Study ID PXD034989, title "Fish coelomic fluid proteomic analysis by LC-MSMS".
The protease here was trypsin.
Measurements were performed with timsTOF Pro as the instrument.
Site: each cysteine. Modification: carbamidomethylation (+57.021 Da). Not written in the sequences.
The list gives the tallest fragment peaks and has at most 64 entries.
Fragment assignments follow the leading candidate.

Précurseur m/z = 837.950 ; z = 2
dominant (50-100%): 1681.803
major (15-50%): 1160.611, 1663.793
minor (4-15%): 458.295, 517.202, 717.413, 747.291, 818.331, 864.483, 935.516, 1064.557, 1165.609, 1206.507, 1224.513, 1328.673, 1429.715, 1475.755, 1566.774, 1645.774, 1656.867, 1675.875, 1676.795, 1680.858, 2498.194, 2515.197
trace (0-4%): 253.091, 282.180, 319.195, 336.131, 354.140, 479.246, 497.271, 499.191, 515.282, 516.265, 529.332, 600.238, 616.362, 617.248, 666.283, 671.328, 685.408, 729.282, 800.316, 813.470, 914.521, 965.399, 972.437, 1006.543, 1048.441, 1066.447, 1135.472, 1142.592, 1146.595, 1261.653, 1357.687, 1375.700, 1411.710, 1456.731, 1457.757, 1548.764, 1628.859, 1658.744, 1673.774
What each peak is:
m/z 319.195: y3 +TAK
m/z 1006.543: y10
m/z 1160.611: y12 +PG
m/z 1261.653: y13 +T
m/z 1375.700: y14 +N
m/z 515.282: b5
m/z 1457.757: b15
m/z 1142.592: y12-H2O
m/z 1357.687: y14-H2O
m/z 282.180: b3-H2O
m/z 497.271: b5-H2O
Peptide matches:
1. VTVNTPGGSSTLEITAK: 0.90
Modifications: none; Theoretical neutral mass: 1673.8836 Da; Share of listed intensity explained: 13%; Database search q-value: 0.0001